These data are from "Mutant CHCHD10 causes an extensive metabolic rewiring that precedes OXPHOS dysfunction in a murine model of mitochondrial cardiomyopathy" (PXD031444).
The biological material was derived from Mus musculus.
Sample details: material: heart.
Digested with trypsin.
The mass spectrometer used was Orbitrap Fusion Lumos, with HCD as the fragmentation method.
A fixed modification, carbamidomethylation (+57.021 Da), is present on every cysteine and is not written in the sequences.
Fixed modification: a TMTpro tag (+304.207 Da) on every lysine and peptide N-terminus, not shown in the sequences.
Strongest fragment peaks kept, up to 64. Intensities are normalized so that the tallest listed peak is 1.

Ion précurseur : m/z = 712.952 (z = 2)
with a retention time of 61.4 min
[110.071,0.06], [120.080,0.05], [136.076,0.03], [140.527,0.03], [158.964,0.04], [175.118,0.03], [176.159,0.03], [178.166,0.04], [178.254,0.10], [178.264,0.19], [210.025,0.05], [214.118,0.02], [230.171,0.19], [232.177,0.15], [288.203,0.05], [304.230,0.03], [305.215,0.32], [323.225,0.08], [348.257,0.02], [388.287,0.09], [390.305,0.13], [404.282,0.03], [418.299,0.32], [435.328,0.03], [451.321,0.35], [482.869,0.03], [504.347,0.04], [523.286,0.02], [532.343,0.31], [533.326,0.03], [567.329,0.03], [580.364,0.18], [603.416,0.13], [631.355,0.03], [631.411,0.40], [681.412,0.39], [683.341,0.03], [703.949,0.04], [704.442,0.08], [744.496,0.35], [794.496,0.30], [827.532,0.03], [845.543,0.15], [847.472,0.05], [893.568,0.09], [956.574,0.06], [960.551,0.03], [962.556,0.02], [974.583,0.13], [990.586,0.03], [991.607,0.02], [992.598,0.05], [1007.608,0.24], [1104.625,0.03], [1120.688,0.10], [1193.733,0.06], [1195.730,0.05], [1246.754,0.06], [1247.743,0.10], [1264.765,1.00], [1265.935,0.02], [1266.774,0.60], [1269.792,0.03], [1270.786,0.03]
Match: LNVLTEK (very strong)
Chemical formula: C52[13C]14H115N11[15N]4O18; Explained intensity: 52%; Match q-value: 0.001; Observed mass: 1423.889 Da
Identified fragments: internal-NV at 214.12, tag ion at 305.22, a_1+ at 390.31, b_1+ at 418.30, y_1+ at 451.32, a_2+ at 504.35, b_2+ at 532.34, y_2+ at 580.36, a_3+ at 603.42, b_3+ at 631.41, y_3+ at 681.41, prec-H2O++ at 703.95, prec-NH3++ at 704.44, b_4+ at 744.50, y_4+ at 794.50, b_5-H2O+ at 827.53, b_5+ at 845.54, y_5+ at 893.57, b_6-H2O+ at 956.57, b_6+ at 974.58, y_6-NH3+ at 990.59, y_6+ at 1007.61